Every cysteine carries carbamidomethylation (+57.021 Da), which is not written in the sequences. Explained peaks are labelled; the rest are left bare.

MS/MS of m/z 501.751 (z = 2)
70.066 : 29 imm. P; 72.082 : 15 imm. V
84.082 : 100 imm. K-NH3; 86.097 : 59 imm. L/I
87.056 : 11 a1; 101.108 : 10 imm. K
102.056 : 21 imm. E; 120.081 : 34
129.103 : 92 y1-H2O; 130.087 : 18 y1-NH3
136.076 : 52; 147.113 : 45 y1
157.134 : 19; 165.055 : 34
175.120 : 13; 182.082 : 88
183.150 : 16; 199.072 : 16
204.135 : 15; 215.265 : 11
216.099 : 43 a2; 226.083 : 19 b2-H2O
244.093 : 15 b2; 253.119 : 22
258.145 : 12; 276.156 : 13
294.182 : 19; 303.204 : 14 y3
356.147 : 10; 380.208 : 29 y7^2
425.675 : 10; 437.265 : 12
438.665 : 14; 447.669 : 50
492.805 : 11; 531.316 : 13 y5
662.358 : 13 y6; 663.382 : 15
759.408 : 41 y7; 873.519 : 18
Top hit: NEPMIDGVK, 99%
Chemical formula: C42H71N11O15S
Calculated mass: 1001.4852 Da
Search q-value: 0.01
Observed mass: 1001.487 Da

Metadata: The analysed material came from Ectocarpus siliculosus. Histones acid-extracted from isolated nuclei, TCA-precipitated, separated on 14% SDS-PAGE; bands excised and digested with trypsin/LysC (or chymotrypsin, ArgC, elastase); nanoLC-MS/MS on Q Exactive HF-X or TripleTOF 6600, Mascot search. Experimental condition: strain: Ec32; material: histones from isolated nuclei; extract: acid-extracted histones, SDS-PAGE gel band, protease digest. The protease used was trypsin. MS/MS on Q Exactive HF-X, fragmentation by HCD.